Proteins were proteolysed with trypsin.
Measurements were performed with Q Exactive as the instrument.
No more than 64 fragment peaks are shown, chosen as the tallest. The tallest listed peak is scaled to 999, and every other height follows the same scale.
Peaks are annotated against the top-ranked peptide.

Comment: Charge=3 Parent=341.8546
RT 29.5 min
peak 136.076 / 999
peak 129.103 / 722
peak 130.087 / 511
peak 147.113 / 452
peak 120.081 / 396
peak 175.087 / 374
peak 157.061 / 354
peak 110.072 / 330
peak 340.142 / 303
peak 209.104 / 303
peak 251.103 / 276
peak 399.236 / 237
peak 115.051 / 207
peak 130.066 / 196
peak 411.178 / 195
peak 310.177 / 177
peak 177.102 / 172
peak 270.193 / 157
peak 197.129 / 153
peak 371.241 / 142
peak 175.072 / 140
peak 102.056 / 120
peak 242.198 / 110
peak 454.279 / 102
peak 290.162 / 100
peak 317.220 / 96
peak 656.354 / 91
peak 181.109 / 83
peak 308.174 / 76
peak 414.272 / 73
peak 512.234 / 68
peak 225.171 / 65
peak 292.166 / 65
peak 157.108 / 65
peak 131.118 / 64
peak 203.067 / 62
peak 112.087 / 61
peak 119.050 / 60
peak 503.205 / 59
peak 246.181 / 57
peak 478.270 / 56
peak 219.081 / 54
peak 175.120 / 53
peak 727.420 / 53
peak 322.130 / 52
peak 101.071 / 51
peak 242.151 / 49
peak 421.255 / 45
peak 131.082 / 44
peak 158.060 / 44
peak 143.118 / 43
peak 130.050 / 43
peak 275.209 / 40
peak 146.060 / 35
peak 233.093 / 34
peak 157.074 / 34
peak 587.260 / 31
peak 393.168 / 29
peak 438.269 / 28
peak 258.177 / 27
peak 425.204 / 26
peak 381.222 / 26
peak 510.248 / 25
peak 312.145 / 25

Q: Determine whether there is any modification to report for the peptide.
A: No.

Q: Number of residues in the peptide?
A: Length: 8 residues.

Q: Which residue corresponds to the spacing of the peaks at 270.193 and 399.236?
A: The residue matching the gap of 129.043 is glutamate (E), residue mass 129.043.

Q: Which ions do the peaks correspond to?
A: 147.113 y1; 310.177 y2; 425.204 y3; 512.234 y4; 270.193 b2; 399.236 b3; 129.103 y1-18; 130.087 y1-17; 292.166 y2-18; 381.222 b3-18; 242.198 a2; 371.241 a3; 102.056 imm. E; 112.087 imm. R-17; 136.076 imm. Y

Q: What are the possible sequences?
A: RIELSDYK 0.99

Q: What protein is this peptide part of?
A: Outer membrane lipoprotein-sorting protein (FUT82_07070, A0AAE6ITR9, Treponema phagedenis), residues 201 to 208; the same sequence is also encoded elsewhere (other genes: 1).

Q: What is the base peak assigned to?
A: Ion imm. Y is the peak at m/z 136.076: the immonium ion of tyrosine.